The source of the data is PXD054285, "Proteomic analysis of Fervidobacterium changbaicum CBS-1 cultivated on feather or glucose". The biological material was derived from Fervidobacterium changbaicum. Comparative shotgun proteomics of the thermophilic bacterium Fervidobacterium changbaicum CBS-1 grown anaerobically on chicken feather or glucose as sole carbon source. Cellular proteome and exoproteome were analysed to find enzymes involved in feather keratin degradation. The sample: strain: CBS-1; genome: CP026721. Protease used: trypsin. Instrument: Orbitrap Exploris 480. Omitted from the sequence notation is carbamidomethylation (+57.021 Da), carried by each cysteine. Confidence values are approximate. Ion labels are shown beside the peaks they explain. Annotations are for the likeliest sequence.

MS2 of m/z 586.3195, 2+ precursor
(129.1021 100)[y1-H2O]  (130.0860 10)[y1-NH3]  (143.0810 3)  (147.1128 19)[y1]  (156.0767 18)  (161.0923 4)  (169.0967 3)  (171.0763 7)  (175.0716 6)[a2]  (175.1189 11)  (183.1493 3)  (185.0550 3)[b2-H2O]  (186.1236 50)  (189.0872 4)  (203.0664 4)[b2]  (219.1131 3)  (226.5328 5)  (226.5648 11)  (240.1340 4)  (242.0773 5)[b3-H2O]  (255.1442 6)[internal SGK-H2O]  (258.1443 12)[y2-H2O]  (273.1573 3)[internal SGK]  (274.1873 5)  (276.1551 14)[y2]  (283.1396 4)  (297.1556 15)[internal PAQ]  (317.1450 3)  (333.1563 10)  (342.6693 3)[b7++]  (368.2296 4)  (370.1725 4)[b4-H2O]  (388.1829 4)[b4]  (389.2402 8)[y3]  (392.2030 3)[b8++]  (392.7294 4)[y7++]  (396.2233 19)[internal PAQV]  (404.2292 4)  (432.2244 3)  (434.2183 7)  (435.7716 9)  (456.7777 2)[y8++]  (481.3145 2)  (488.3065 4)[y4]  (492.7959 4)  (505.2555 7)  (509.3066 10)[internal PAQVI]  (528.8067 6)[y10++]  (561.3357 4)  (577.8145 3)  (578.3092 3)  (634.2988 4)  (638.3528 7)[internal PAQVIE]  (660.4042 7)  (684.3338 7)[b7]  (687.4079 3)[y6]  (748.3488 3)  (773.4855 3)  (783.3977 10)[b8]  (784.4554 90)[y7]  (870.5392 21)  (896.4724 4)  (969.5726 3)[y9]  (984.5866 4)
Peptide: DSGKPAQVIEK (confidence 99%)
Mods: none
Molecular formula: C50H86N14O18
Calculated monoisotopic mass: 1170.6245 Da
Precursor error: -0.0 ppm
Backbone bonds with an ion: 9 of 10
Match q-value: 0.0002
From protein: Elongation factor Ts (tsf, A0AAE5XDG2)
Residues: 132-142
Protein's organism: Fervidobacterium changbaicum
Precursor neutral mass: 1170.624 Da
Order not shown by the fragments: A6-Q7